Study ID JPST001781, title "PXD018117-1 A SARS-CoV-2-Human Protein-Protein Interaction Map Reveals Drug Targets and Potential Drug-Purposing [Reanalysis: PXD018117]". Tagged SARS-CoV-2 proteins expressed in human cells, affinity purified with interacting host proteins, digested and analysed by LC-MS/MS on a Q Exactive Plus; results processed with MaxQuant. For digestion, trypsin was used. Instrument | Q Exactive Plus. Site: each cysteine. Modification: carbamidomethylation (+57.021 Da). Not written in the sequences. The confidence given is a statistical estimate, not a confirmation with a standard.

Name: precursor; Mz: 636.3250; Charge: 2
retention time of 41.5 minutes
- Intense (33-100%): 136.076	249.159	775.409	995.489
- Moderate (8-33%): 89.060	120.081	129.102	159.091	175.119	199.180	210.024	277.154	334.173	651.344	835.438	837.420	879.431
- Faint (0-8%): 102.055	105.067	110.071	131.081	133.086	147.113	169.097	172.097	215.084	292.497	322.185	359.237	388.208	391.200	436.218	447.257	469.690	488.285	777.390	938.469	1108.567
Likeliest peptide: YLGTWYEIAR
Match probability: 0.99
Molecular formula: C61H86N14O16 | Calculated monoisotopic mass: 1270.6346 Da | Mass error: +0.6 ppm | Explained intensity: 63% | Backbone bonds with an ion: 8 of 9 | Measured neutral mass: 1270.635 Da | Order taken from the database: I8-A9
Peak assignments: imm E 102.06; imm Y 136.08; imm W 159.09; y1 175.12; a2 249.16; b2 277.15; b3 334.17; y3 359.24; y4 488.29; y5 651.34; y6 837.42; y7 938.47; y8 995.49; y9 1108.57